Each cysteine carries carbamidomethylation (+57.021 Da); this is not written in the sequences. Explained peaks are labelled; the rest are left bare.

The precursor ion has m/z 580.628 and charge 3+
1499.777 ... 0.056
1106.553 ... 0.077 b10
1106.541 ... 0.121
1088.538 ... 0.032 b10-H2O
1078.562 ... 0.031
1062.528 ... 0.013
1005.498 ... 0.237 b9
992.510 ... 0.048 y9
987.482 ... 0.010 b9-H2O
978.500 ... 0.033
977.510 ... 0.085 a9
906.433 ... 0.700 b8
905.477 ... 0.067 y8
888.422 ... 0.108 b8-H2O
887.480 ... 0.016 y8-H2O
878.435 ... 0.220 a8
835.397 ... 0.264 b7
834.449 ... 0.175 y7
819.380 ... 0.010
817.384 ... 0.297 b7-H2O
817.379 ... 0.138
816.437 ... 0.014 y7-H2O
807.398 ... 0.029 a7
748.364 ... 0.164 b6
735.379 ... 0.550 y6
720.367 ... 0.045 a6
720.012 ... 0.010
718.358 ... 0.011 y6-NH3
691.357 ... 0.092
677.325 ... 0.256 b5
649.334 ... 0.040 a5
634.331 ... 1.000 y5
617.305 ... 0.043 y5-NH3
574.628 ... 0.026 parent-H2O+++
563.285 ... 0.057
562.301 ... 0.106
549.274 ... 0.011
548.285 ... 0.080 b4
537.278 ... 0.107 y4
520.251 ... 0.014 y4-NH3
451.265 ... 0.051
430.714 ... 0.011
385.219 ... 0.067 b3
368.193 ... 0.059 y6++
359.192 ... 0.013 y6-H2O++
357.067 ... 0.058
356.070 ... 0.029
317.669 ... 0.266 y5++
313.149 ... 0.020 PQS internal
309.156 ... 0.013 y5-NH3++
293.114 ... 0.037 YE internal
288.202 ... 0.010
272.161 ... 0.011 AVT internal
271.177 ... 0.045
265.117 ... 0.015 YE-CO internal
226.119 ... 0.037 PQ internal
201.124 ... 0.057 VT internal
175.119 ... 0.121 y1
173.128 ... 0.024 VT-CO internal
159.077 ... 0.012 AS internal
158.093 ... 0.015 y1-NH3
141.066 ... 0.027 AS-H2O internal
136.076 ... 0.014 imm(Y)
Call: RLDYEASAVTPQSFR [0.99]
Formula: C76H118N22O25; Calculated monoisotopic mass: 1738.8638 Da; Matched intensity: 86%; Bond coverage: 10 of 14; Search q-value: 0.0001; Order not shown by the fragments: R1-D3, Q12-F14

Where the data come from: The study's record names Spodoptera frugiperda and Trichoplusia ni. Sample details: strain: High Five; material: cells; extract: tryptic peptides, high pH reversed-phase prefractionated; method: MaxQuant Andromeda peak list, HCD FTMS. Enzymatic digestion was performed using trypsin. Where isotope peaks gave a fragment's charge, it was converted to its singly charged m/z.